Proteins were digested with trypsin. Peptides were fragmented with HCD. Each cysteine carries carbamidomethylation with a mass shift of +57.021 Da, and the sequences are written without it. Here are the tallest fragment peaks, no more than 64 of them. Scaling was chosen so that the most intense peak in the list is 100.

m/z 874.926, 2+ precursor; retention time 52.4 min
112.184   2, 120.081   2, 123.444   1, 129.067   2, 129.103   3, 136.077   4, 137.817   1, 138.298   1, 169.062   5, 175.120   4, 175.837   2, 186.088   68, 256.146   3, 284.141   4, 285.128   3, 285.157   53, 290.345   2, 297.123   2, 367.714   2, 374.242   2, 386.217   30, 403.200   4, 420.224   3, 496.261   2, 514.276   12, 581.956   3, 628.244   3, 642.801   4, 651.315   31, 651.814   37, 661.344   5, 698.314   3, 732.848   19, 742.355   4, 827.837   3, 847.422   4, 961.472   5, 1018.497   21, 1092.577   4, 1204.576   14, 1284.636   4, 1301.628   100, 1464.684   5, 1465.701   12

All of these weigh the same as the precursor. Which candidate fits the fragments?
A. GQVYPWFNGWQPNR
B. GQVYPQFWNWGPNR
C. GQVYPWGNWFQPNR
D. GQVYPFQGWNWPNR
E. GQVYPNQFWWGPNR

Best fit: C
Matched b and y ions by option: 11 for A, 9 for B, 14 for C, 9 for D and 9 for E.

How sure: high, 99%
Marked peaks: 120.08 -> imm. F | 136.08 -> imm. Y | 169.06 -> b2-NH3+ | 175.12 -> y1+ | 186.09 -> b2+ | 256.15 -> internal PW-CO | 284.14 -> internal PW | 285.16 -> b3+ | 386.22 -> y3+ | 496.26 -> y4-H2O+ | 514.28 -> y4+ | 642.80 -> y10-NH3++ | 651.32 -> y10++ | 651.81 -> y10++ M+1 | 661.34 -> y5+ | 732.85 -> y11++ | 847.42 -> y6+ | 961.47 -> y7+ | 1018.50 -> y8+ | 1204.58 -> y9+ | 1301.63 -> y10+ | 1464.68 -> y11+